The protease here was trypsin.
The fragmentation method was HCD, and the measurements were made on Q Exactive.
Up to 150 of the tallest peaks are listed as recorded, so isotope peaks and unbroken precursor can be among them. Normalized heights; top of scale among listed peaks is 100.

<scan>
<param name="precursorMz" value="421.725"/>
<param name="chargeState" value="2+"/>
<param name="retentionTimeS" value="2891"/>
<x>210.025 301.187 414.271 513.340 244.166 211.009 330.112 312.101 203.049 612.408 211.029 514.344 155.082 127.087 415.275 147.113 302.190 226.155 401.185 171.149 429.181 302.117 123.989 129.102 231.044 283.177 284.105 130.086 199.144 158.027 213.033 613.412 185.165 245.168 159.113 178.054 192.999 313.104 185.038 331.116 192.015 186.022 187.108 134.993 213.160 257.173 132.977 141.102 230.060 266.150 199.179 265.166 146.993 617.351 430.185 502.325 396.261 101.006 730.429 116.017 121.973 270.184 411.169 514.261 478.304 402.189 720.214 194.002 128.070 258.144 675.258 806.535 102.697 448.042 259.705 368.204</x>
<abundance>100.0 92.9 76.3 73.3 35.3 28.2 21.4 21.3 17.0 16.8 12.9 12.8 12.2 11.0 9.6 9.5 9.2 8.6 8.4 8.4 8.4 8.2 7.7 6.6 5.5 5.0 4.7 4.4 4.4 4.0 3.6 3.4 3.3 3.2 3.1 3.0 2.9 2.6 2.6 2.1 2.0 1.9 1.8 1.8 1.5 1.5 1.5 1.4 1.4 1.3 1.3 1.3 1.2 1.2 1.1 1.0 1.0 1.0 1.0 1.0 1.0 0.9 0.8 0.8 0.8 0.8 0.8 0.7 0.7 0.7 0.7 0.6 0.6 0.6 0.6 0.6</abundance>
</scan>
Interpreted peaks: 147.113: y(1) +K | 244.166: y(2) +P | 301.187: y(3) +G | 414.271: y(4) +L | 513.340: y(5) +V | 257.173: y(5) 2+ | 612.408: y(6) +V | 231.044: b(2) +C[Pyro-carbamidomethyl]S | 330.112: b(3) +V | 429.181: b(4) +V | 129.102: y(1)-H2O | 130.086: y(1)-NH3 | 226.155: y(2)-H2O | 283.177: y(3)-H2O | 396.261: y(4)-H2O | 213.033: b(2)-H2O | 312.101: b(3)-H2O | 411.169: b(4)-H2O | 116.017: a(1) | 203.049: a(2) | 302.117: a(3) | 401.185: a(4) | 127.087: GP-CO internal | 155.082: GP internal | 159.113: SV-CO internal | 171.149: VV-CO internal | 185.165: VL-CO internal | 187.108: SV internal | 199.144: VV internal | 213.160: VL internal | 245.168: y(2) isotope | 302.190: y(3) isotope | 313.104: b(3)-H2O isotope | 331.116: b(3) isotope | 402.189: a(4) isotope | 415.275: y(4) isotope | 430.185: b(4) isotope | 514.344: y(5) isotope | 613.412: y(6) isotope
Suggested sequence: C[Pyro-carbamidomethyl]SVVLGPK
Confidence in the match: likely, 75%
Also possible: none